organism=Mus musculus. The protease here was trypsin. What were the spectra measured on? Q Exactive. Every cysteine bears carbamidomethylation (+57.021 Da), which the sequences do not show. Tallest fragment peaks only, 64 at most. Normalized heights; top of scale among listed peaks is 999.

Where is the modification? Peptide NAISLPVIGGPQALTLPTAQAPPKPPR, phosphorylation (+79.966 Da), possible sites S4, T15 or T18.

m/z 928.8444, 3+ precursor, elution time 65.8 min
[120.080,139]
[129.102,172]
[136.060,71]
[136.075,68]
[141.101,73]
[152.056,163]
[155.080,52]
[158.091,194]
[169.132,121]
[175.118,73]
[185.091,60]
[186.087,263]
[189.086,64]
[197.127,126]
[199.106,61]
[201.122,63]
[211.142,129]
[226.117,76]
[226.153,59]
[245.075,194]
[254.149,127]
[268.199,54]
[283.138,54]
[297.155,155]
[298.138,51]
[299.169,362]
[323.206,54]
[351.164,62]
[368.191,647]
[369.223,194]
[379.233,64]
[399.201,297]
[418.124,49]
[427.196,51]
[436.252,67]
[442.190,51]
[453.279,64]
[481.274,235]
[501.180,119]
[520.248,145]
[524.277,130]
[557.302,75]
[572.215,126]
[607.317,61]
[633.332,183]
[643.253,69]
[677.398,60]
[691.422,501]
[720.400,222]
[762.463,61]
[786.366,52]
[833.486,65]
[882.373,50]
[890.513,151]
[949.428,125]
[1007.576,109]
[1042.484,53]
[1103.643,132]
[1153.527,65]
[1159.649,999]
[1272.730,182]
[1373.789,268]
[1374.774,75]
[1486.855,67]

Judged by y22^2 at 1103.643, y13 at 1373.789 and y14 at 1486.855, the fit is to S4 and not to T15. y22^2 at 1103.643, y12 at 1272.730 and y13 at 1373.789 can be matched with the modification on S4, but not with it on T18. The modification is placed on S4, which gives NAIS(ph)LPVIGGPQALTLPTAQAPPKPPR.

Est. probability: 0.99
Annotated peaks:
* 155.080 = internal-GP
* 158.091 = a2
* 169.132 = internal-PV-CO
* 175.118 = y1
* 186.087 = b2
* 197.127 = internal-PV
* 199.106 = internal-PT
* 211.142 = internal-LP
* 226.117 = internal-PQ
* 226.153 = internal-PK
* 283.138 = internal-GPQ
* 297.155 = internal-PQA
* 299.169 = b3
* 323.206 = internal-PPK
* 368.191 = b4-H3PO4
* 369.223 = y3
* 481.274 = y9^2
* 677.398 = b7-H3PO4
* 691.422 = y6
* 762.463 = y7
* 890.513 = y8
* 1103.643 = y22^2
* 1159.649 = y11
* 1272.730 = y12
* 1373.789 = y13
* 1486.855 = y14